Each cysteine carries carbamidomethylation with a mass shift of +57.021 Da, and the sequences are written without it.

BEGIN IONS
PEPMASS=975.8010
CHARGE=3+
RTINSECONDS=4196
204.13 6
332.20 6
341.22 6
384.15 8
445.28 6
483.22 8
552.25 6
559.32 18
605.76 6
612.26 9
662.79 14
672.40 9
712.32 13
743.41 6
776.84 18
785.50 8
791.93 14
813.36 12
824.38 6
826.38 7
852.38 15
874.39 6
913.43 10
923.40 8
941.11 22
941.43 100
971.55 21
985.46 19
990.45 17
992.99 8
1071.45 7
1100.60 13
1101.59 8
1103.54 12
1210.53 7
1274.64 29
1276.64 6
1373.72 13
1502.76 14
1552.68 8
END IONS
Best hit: EREHNFQPGDNVEVCE[Methyl]GELINLQGK [fairly high]
PTMs: methylation on E16
Precursor mass error: +3.0 ppm
Intensity explained: 70%
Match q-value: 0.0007
Source protein: Transcription elongation factor SPT5 (SUPT5H, O00267)
Residues: 415-439
Organism: Homo sapiens
Order not fixed by the main ion series: E1-H4, N5-F6, P8-D10, C15-E16, G17-L19, G24-K25
Peak annotations: 941.43 = b7+, 1274.64 = y11+, 971.55 = y9+, 776.84 = b13++, 559.32 = y5+, 1502.76 = y13+, 662.79 = b11++, 1373.72 = y12+, 712.32 = b12++, 813.36 = b6+, 913.43 = a7+, 672.40 = y6+, 612.26 = PGDNVE internal, 923.40 = b7-H2O+, 384.15 = PGDN internal, 992.99 = y18++, 1552.68 = b13+, 483.22 = PGDNV internal, 1210.53 = b10+, 826.38 = b14++, 204.13 = y2+, 552.25 = b4+, 332.20 = y3+, 445.28 = y4+, 605.76 = b10++, 341.22 = LIN internal

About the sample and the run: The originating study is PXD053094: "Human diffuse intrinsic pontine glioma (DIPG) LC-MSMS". Species of origin: Homo sapiens. Sample conditions: material: anti-Flag immunoprecipitate from whole-cell lysate; extract: Flag affinity pull-down, SDS-PAGE gel bands. Proteolysis was carried out with trypsin. Recorded with HCD fragmentation (instrument: Q Exactive HF).